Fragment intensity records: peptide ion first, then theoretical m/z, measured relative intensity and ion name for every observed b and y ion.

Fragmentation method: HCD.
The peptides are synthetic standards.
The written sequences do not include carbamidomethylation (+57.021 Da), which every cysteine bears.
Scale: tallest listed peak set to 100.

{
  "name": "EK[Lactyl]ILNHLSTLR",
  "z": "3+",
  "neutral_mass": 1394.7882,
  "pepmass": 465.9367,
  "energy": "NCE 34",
  "peakList": [[175.119, 60, "y1+"], [288.203, 6, "y2+"], [330.166, 12, "b2+"], [363.716, 56, "y6++"], [389.251, 9, "y3+"], [404.222, 6, "b6++"], [420.738, 31, "y7++"], [443.250, 5, "b3+"], [476.283, 100, "y4+"], [477.280, 56, "y8++"], [533.822, 23, "y9++"], [589.367, 80, "y5+"], [726.426, 31, "y6+"], [807.436, 2, "b6+"], [840.469, 40, "y7+"], [953.553, 7, "y8+"]]
}

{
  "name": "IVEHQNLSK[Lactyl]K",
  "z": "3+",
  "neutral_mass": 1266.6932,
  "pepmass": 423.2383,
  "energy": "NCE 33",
  "peakList": [[147.113, 71, "y1+"], [347.229, 71, "y2+"], [434.261, 85, "y3+"], [463.756, 100, "y7++"], [547.345, 37, "y4+"], [577.812, 28, "y9++"], [661.388, 52, "y5+"], [721.363, 25, "b6+"], [789.446, 75, "y6+"], [926.505, 24, "y7+"]]
}

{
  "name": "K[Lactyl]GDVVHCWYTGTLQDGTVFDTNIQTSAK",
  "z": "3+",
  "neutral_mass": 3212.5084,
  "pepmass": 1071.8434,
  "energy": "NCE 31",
  "peakList": [[147.113, 9, "y1+"], [218.150, 7, "y2+"], [258.145, 6, "b2+"], [305.182, 4, "y3+"], [406.230, 20, "y4+"], [472.240, 20, "b4+"], [534.288, 36, "y5+"], [562.783, 1, "y10++"], [647.372, 11, "y6+"], [659.798, 18, "b10++"], [688.309, 15, "b11++"], [708.367, 5, "b6+"], [761.415, 19, "y7+"], [862.463, 17, "y8+"], [869.436, 15, "y16++"], [948.471, 2, "y18++"], [977.490, 35, "y9+"], [1124.558, 100, "y10+"], [1223.627, 29, "y11+"], [1324.674, 16, "y12+"], [1371.645, 5, "y24++"], [1375.610, 4, "b11+"], [1381.696, 20, "y13+"], [1496.723, 2, "y14+"], [1624.781, 7, "y15+"], [1717.800, 5, "b14+"]]
}

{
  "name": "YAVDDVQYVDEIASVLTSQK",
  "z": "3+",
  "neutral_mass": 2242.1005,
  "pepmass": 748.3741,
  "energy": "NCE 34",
  "peakList": [[147.113, 14, "y1+"], [181.605, 11, "y3++"], [235.108, 30, "b2+"], [275.171, 10, "y2+"], [334.176, 5, "b3+"], [362.203, 39, "y3+"], [449.203, 11, "b4+"], [463.251, 47, "y4+"], [564.230, 19, "b5+"], [576.335, 49, "y5+"], [663.298, 15, "b6+"], [675.404, 19, "y6+"], [762.436, 65, "y7+"], [791.357, 37, "b7+"], [833.473, 100, "y8+"], [946.557, 21, "y9+"], [954.420, 28, "b8+"], [1053.489, 11, "b9+"], [1075.599, 14, "y10+"], [1168.516, 11, "b10+"], [1190.626, 29, "y11+"], [1289.695, 6, "y12+"], [1297.558, 16, "b11+"], [1452.758, 6, "y13+"]]
}